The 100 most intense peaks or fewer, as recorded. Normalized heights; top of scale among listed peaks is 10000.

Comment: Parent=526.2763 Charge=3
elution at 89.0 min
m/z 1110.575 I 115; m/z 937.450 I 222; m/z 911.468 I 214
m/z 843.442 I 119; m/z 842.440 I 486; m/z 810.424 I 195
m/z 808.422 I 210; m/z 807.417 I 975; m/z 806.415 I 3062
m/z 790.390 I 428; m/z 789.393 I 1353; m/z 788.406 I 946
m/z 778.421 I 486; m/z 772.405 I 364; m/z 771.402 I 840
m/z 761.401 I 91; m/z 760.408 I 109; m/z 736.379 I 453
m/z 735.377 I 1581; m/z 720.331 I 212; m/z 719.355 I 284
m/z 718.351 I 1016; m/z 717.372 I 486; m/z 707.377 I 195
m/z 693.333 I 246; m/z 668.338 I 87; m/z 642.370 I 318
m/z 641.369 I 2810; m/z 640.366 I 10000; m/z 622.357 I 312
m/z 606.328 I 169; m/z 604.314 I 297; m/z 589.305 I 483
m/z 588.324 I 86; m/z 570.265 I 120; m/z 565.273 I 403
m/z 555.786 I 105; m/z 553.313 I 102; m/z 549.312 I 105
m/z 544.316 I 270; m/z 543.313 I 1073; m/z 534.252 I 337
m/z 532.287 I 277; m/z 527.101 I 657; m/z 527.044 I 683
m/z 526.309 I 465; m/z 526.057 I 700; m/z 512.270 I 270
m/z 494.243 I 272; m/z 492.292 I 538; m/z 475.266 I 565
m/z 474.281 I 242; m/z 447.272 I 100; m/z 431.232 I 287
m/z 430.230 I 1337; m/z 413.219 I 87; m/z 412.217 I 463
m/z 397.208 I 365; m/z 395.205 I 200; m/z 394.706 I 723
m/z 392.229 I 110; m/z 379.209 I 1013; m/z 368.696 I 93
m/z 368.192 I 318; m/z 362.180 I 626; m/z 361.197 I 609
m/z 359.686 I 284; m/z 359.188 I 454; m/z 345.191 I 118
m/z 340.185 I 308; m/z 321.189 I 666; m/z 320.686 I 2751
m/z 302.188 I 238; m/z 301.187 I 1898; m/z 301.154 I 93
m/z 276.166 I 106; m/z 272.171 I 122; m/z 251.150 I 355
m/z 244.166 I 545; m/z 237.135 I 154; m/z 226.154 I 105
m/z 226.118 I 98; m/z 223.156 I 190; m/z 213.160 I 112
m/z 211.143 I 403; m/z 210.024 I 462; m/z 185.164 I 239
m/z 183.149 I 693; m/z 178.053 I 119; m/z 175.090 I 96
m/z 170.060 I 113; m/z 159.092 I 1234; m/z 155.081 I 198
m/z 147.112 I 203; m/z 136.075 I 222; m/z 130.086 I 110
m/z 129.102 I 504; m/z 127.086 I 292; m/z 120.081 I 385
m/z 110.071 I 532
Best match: QIHIGGEAMPLEGPK
Estimated confidence: secure, 99%
Calculated mass: 1575.8079 Da | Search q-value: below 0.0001 | From protein: PvdJ (pvdJ, Q9I181) | Taxon: Pseudomonas aeruginosa | Stretches of unproven order: Q1-I2, G6-E7
Marked peaks: 110.071 Imm-H, 127.086 internal GP-CO, 129.102 y1-H2O, 130.086 y1-NH3, 147.112 y1, 155.081 internal GP, 183.149 internal PL-CO, 211.143 internal PL, 223.156 internal IH-CO, 226.154 y2-H2O, 244.166 y2, 251.150 internal IH, 301.187 y3, 302.188 y3 M+1, 320.686 y6²⁺, 321.189 y6²⁺ M+1, 340.185 internal PLE, 359.188 b7-H2O²⁺, 359.686 b7-H2O²⁺ M+1, 361.197 b3-H2O, 362.180 b3-NH3, 368.192 b7²⁺, 368.696 b7²⁺ M+1, 379.209 b3, 394.706 b8-H2O²⁺, 395.205 b8-H2O²⁺ M+1, 397.208 internal PLEG, 412.217 y4-H2O, 413.219 internal AMPL, 430.230 y4, 431.232 y4 M+1, 474.281 b4-H2O, 475.266 b4-NH3, 492.292 b4, 532.287 b5-NH3, 543.313 y5, 544.316 y5 M+1, 549.312 b5, 588.324 b6-H2O, 589.305 b6-NH3, 622.357 y6-H2O, 640.366 y6, 641.369 y6 M+1, 642.370 y6 M+2, 668.338 y13²⁺, 717.372 b7-H2O, 718.351 b7-NH3, 719.355 b7-NH3 M+1, 735.377 b7, 736.379 b7 M+1, 771.402 y7, 772.405 y7 M+1, 778.421 a8, 788.406 b8-H2O, 789.393 b8-NH3, 790.390 b8-NH3 M+1, 806.415 b8, 807.417 b8 M+1, 808.422 b8 M+2, 842.440 y8, 843.442 y8 M+1, 937.450 b9

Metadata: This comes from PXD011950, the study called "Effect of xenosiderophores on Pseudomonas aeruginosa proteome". Sample: Pseudomonas aeruginosa PAO1. The sample: strain: PAO1; material: cell lysate; medium: iron-starvation medium. Proteins were proteolysed with trypsin. Instrument of acquisition: Q Exactive.